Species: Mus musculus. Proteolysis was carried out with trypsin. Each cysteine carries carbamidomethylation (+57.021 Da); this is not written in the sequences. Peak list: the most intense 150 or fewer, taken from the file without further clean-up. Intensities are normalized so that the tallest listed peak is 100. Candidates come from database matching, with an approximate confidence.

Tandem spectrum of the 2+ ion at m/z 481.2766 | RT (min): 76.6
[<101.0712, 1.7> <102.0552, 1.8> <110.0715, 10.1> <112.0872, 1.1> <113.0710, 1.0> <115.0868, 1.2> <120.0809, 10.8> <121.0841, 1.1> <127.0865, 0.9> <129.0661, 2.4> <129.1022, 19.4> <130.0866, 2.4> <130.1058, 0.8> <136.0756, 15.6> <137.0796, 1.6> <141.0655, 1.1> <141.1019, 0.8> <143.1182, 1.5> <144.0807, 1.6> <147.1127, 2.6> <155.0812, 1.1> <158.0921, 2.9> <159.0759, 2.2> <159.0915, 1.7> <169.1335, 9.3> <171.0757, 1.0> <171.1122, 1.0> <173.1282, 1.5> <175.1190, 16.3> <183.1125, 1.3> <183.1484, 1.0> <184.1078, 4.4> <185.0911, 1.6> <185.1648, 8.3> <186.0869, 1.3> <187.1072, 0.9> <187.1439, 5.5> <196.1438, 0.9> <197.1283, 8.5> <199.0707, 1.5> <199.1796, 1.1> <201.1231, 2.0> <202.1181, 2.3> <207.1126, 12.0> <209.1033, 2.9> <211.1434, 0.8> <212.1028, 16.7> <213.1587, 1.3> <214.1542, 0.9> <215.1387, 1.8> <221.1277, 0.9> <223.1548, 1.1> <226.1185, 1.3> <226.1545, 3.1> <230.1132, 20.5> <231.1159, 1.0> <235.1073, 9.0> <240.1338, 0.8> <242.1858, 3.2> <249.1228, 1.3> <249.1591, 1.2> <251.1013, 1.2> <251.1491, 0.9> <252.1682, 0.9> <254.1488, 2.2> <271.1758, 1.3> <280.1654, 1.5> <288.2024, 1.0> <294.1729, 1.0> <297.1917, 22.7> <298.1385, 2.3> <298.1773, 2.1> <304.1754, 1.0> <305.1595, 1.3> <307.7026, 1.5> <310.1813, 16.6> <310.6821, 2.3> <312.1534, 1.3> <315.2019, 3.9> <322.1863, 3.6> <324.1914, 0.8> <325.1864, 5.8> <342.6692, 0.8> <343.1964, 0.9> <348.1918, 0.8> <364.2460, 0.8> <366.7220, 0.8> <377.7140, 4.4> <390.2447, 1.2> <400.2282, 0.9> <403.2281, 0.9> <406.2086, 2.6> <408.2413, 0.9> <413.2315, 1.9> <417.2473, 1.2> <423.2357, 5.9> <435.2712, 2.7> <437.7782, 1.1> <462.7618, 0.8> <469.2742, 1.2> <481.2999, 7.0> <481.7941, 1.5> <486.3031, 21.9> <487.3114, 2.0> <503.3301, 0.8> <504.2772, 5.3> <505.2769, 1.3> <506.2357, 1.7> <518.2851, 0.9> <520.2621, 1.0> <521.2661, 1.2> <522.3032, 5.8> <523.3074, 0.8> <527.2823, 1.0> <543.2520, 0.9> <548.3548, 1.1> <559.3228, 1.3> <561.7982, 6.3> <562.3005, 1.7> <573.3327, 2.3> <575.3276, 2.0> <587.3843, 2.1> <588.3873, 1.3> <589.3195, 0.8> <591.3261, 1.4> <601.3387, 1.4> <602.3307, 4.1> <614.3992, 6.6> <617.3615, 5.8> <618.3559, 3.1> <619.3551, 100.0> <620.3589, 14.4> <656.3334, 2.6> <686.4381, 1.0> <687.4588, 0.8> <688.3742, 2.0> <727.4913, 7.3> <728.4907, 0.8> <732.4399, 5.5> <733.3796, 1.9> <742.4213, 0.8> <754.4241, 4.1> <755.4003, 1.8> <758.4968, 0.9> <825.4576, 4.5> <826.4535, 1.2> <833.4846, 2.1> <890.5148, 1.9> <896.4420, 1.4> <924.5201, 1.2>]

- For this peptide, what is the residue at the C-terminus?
  Arginine (R)

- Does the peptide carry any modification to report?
  Negative.

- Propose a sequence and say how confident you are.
  AGTLPVTFR - near certain, 99%

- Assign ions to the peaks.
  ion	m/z
y1	175.1190
y2	322.1863
y3	423.2357
y4	522.3032
y5	619.3551
y5^2	310.1813
y6	732.4399
y6^2	366.7220
y7	833.4846
y7^2	417.2473
y8	890.5148
b2	129.0661
b3	230.1132
b4	343.1964
y1-NH3	158.0921
y2-H2O	304.1754
y2-NH3	305.1595
y3-NH3	406.2086
y5-NH3	602.3307
y7-H2O^2	408.2413
b3-H2O	212.1028
b4-H2O	325.1864
a2	101.0712
a3	202.1181
a4	315.2019
GT-H2O internal	141.0655
GT internal	159.0759
PV-CO internal	169.1335
VT-CO internal	173.1282
VT-H2O internal	183.1125
LP-CO internal	183.1484
TL-CO internal	187.1439
PV internal	197.1283
VT internal	201.1231
LP internal	211.1434
TL internal	215.1387
TF-CO internal	221.1277
TF internal	249.1228
PVT-H2O internal	280.1654
PVT internal	298.1773
VTF internal	348.1918
immonium R-NH3	112.0872
immonium F	120.0809
immonium F+i	121.0841
b3+i	231.1159
y5^2+i	310.6821
y4+i	523.3074
y5+i	620.3589

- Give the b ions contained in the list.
  b2, b3 and b4.